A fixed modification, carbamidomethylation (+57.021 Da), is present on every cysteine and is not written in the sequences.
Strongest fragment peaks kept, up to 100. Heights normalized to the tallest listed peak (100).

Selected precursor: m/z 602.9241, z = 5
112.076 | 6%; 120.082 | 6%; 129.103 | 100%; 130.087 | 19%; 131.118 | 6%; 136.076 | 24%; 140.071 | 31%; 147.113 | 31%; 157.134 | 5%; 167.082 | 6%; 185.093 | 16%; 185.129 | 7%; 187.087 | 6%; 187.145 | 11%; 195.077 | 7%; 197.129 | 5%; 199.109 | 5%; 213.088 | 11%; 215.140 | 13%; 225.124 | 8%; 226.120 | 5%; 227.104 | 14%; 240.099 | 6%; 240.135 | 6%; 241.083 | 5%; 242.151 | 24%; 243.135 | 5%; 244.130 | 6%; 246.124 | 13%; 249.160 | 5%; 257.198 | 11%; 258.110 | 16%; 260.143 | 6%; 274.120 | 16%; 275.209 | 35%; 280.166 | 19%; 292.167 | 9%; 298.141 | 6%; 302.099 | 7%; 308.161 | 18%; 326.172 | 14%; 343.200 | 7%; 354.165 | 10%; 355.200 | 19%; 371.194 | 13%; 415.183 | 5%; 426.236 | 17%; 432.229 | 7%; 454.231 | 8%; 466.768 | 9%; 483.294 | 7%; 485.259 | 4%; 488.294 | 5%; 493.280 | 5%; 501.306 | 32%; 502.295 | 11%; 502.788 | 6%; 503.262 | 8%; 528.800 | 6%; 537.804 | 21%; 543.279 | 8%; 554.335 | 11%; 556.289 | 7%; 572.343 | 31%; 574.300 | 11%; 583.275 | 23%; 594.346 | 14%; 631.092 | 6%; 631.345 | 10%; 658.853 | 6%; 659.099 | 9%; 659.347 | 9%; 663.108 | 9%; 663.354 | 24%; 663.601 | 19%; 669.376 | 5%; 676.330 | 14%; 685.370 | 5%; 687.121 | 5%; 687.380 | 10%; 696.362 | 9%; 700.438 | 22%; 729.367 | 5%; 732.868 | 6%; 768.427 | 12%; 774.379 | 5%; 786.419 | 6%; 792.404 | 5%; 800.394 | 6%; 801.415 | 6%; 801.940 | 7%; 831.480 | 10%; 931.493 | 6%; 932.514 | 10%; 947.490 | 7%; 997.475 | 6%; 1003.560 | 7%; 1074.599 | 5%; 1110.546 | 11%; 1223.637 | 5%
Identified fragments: y_1 at 147.113, y_2 at 275.209, y_4 at 501.306, y_5 at 572.343, y_6 at 700.438, y_7 at 831.480, y_8++ at 466.768, y_9 at 1003.560, y_10 at 1074.599, y_10++ at 537.804, y_11++ at 594.346, b_8++ at 503.262, y_1-H2O at 129.103, y_1-NH3 at 130.087, y_2-H2O at 257.198, y_4-H2O at 483.294, y_4-H2O++ at 242.151, y_5-H2O at 554.335, y_9-H2O++ at 493.280, y_10-H2O++ at 528.800, b_2-H2O at 213.088, b_3-H2O at 326.172, b_4-H2O at 454.231, b_5-H2O at 583.275, b_6-H2O at 696.362, internal AAT-H2O at 226.120, internal AAT at 244.130, internal APE at 298.141, internal GDE at 302.099, internal TLQ at 343.200, internal PEK at 355.200, internal LQE at 371.194, internal GDEI at 415.183, internal KAPE at 426.236, internal ATMK at 432.229, immonium F at 120.082, immonium Y at 136.076
Assignment: ETLQELYKEFKGDEILAATMKAPEKK (highly likely)
Mods: none; Formula: C135H220N32O43S; Mass error: +3.6 ppm; From protein: RING-type E3 ubiquitin-protein ligase PPIL2 (PPIL2, Q13356); Protein positions: 206-231; Order not fixed by the main ion series: E1-K8, E9-I15, P23-E24

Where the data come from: Biological source: Homo sapiens. Enzymatic digestion was performed using trypsin. Dissociation method: HCD.